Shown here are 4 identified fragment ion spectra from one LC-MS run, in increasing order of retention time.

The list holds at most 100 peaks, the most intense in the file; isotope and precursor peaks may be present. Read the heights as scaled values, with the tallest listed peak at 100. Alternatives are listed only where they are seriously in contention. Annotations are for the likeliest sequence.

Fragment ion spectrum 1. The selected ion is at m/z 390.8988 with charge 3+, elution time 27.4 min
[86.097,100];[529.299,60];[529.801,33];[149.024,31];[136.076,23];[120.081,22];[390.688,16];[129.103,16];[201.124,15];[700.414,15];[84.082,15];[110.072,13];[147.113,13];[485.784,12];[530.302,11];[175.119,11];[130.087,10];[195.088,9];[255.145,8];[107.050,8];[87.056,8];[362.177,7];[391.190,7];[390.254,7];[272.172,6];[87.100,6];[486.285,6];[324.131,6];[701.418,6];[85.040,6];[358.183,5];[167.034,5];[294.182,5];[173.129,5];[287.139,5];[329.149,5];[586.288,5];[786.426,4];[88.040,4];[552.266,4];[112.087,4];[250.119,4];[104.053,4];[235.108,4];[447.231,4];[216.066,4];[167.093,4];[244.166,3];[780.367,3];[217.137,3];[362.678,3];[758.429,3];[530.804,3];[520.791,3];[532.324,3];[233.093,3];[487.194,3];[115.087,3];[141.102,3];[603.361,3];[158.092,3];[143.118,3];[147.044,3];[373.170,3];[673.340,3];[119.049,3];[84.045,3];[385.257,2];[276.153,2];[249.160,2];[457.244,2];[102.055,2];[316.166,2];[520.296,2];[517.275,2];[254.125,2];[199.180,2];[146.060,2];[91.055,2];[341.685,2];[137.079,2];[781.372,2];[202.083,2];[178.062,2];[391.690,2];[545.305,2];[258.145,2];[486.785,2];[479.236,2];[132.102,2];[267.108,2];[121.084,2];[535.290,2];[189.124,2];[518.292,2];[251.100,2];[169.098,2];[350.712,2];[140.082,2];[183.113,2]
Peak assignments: 175.119: y1 | 272.172: y2 | 385.257: y3 | 532.324: y4 | 603.361: y5 | 700.414: y6 | 350.712: y6++ | 485.784: y8++ | 529.299: y9++ | 201.124: b2 | 786.426: b7 | 158.092: y1-NH3 | 255.145: y2-NH3 | 520.296: y9-H2O++ | 520.791: y9-NH3++ | 183.113: b2-H2O | 276.153: b5-NH3++ | 173.129: a2 | 758.429: a7 | 141.102: int(PA-CO) | 169.098: int(PA) | 202.083: int(SN) | 316.166: int(PAF) | 358.183: int(SNR) | 86.097: immonium L/I | 87.056: immonium N | 112.087: immonium R-NH3 | 120.081: immonium F | 87.100: immonium L/I iso1 | 121.084: immonium F iso1 | 486.285: y8++ iso1 | 486.785: y8++ iso2 | 529.801: y9++ iso1 | 530.302: y9++ iso2 | 530.804: y9++ iso3 | 701.418: y6 iso1
Proposed sequence: LSNRPAFLPR
Confidence: near certain
Theoretical neutral mass: 1169.6669 Da
Bonds covered: 8 of 9

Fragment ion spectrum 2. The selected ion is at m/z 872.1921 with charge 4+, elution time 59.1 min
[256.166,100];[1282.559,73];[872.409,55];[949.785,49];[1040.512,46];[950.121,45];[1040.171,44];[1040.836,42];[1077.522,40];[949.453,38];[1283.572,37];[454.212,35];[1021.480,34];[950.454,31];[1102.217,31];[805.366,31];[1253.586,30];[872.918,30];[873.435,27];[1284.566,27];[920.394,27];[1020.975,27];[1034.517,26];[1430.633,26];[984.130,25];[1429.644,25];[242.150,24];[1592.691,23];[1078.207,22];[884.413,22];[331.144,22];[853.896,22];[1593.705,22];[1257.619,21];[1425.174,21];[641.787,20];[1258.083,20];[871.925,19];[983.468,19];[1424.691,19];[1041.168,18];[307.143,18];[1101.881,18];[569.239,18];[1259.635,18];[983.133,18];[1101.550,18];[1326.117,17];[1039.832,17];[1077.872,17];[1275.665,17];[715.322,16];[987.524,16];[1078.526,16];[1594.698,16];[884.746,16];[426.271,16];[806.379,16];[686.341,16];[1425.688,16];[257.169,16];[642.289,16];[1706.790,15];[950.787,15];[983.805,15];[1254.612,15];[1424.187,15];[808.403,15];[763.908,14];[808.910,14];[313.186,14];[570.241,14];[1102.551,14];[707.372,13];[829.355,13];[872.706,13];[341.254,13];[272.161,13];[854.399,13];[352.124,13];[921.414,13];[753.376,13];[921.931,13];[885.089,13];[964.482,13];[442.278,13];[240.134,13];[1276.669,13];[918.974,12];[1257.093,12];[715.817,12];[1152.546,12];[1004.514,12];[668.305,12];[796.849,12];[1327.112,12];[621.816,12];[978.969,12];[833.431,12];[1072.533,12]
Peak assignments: 307.143: y2 | 454.212: y3 | 569.239: y4 | 668.305: y5 | 805.366: y6 | 920.394: y7 | 1282.559: y10 | 641.787: y10++ | 1429.644: y11 | 715.322: y11++ | 1592.691: y12 | 796.849: y12++ | 921.931: y14++ | 1257.093: y20++ | 949.453: y23+++ | 983.133: y24+++ | 1039.832: y26+++ | 1077.522: y27+++ | 808.403: y27++++ | 256.166: b3 | 426.271: b5 | 242.150: int(ALG) | 272.161: int(GLT) | 257.169: b3 iso1 | 570.241: y4 iso1 | 642.289: y10++ iso1 | 949.785: y23+++ iso1 | 950.121: y23+++ iso2 | 950.454: y23+++ iso3 | 983.468: y24+++ iso1 | 983.805: y24+++ iso2 | 984.130: y24+++ iso3 | 1040.171: y26+++ iso1 | 1040.512: y26+++ iso2 | 1283.572: y10 iso1 | 1284.566: y10 iso2 | 1593.705: y12 iso1 | 1594.698: y12 iso2
Proposed sequence: ALALGLTPVHNSQVELHLYFPQHDHVDFC(+57.02)K
Confidence: near certain
Theoretical neutral mass: 3484.7350 Da
Bonds covered: 16 of 29

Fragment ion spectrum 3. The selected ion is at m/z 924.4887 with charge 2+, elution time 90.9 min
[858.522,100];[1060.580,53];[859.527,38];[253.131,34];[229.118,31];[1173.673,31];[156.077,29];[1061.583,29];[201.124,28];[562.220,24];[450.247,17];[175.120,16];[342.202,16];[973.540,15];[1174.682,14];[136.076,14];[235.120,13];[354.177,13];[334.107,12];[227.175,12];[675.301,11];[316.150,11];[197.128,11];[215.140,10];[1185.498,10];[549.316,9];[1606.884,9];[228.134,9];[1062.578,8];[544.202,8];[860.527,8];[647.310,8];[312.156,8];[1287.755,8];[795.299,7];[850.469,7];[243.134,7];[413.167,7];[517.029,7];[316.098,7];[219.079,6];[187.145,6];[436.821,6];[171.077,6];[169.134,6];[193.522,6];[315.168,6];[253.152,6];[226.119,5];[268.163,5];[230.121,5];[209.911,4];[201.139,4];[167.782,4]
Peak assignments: 175.120: y1 | 450.247: y3 | 549.316: y4 | 858.522: y7 | 973.540: y8 | 1060.580: y9 | 1173.673: y10 | 229.118: b2 | 562.220: b5 | 675.301: b6 | 201.124: a2 | 647.310: a6 | 169.134: int(PV-CO) | 197.128: int(PV) | 219.079: int(MS) | 227.175: int(LL) | 312.156: int(DPV) | 316.098: int(DMS-H2O) | 316.150: int(SDL) | 334.107: int(DMS) | 342.202: int(DLL) | 230.121: b2 iso1 | 859.527: y7 iso1 | 860.527: y7 iso2 | 1061.583: y9 iso1 | 1062.578: y9 iso2 | 1174.682: y10 iso1
Proposed sequence: LDMSDLLSDPVLVFQR
Confidence: near certain
Theoretical neutral mass: 1846.9499 Da
Bonds covered: 9 of 15

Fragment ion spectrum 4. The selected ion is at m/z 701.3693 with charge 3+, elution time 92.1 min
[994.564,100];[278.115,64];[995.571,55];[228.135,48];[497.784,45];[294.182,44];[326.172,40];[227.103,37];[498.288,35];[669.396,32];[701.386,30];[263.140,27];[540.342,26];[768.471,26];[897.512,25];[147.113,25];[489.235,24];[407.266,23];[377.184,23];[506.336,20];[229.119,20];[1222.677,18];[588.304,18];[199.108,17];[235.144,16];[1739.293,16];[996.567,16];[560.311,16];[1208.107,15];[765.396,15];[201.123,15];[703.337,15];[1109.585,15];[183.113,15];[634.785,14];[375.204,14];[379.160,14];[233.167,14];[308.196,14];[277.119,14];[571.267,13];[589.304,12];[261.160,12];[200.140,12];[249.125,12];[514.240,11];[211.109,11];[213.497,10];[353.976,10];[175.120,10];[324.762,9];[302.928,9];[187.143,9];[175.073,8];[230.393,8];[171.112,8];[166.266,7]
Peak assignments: 147.113: y1 | 294.182: y2 | 407.266: y3 | 506.336: y4 | 669.396: y5 | 768.471: y6 | 897.512: y7 | 994.564: y8 | 497.784: y8++ | 1109.585: y9 | 1222.677: y10 | 278.115: b3 | 377.184: b4 | 199.108: int(PE-CO) | 200.140: int(LN-CO) | 201.123: int(VE-CO) | 211.109: int(VE-H2O) | 227.103: int(PE) | 228.135: int(LN) | 229.119: int(VE) | 233.167: int(FL-CO) | 235.144: int(YV-CO) | 249.125: int(EF-CO) | 261.160: int(FL) | 263.140: int(YV) | 277.119: int(EF) | 326.172: int(LDP) | 375.204: int(FLN) | 489.235: int(PEVY) | 588.304: int(PEVYV) | 701.386: int(PEVYVL) | 498.288: y8++ iso1 | 589.304: int(PEVYV) iso1 | 995.571: y8 iso1 | 996.567: y8 iso2
Proposed sequence: GGYVEFLNLDPEVYVLFK
Confidence: near certain
Theoretical neutral mass: 2101.0772 Da
Bonds covered: 12 of 17

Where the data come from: The runs appear to be proteomic (1 µg total) injections of what may be sand samples, possibly extracted with acetic acid. They fall into two groups (e1 and e2) with three runs each. The proteins underwent trypsin digestion. Ions fragmented via HCD.